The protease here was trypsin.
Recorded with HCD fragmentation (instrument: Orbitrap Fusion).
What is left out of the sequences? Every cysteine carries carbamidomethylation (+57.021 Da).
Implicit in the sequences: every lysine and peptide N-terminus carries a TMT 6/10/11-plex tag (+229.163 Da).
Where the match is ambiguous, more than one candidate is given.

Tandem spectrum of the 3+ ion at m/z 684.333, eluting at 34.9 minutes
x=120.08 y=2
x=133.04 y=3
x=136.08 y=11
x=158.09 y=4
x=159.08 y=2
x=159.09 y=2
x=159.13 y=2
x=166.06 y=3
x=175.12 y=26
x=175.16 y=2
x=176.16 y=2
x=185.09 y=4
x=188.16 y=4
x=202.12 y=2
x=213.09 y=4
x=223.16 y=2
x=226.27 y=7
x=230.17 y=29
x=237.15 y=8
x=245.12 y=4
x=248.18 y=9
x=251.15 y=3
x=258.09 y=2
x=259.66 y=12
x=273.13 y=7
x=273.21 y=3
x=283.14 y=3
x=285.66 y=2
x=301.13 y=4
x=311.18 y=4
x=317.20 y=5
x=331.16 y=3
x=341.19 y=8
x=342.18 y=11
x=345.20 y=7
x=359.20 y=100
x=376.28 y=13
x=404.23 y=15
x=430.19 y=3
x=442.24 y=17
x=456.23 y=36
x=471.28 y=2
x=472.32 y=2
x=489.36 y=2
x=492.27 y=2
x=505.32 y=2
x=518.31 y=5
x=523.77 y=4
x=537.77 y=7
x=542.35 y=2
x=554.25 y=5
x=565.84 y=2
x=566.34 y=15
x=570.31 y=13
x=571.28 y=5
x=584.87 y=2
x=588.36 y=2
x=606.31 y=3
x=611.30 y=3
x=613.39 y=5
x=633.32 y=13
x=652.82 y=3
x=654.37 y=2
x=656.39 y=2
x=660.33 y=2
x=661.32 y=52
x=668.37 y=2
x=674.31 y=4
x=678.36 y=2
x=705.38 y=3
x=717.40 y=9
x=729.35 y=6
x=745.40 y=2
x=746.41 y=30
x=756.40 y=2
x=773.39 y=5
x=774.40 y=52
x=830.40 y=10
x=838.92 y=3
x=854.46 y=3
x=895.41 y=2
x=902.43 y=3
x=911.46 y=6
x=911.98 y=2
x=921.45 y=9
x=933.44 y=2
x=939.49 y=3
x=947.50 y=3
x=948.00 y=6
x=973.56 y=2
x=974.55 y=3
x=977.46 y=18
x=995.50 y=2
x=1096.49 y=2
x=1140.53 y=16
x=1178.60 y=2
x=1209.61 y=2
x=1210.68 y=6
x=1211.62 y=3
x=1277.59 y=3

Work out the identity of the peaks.
175.12,y1 +R
359.20,y3 +PS
571.28,y5 +PD
729.35,y7 +GT
830.40,y8 +T
977.46,y9 +F
1140.53,y10 +Y
1277.59,y11 +H
317.20,b1 +S
404.23,b2 +S
661.32,b4 +PC
774.40,b5 +I
911.46,b6 +H
456.23,b6^2+
537.77,b7^2+ +Y
611.30,b8^2+ +F
158.09,y1-NH3
245.12,y2-NH3
341.19,y3-H2O
342.18,y3-NH3
554.25,y5-NH3
652.82,b9-H2O^2+
633.32,a4
746.41,a5
159.08,internal-TG
185.09,internal-SP
213.09,internal-PD
223.16,internal-IH-CO
251.15,internal-IH
258.09,internal-PC
273.13,internal-HY-CO
301.13,internal-HY
120.08,imm F
133.04,imm C(cam)
136.08,imm Y
230.17,tag ion

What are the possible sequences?
SSPCIHYFTGTPDPSR
Confidence in the match: near certain, 99%

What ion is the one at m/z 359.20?
Peak m/z 359.20 -> y3: the last 3 residues (PSR), charge 1+.

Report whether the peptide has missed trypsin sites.
The peptide contains none.

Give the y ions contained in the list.
y1, y3, y5, y7, y8, y9, y10 and y11.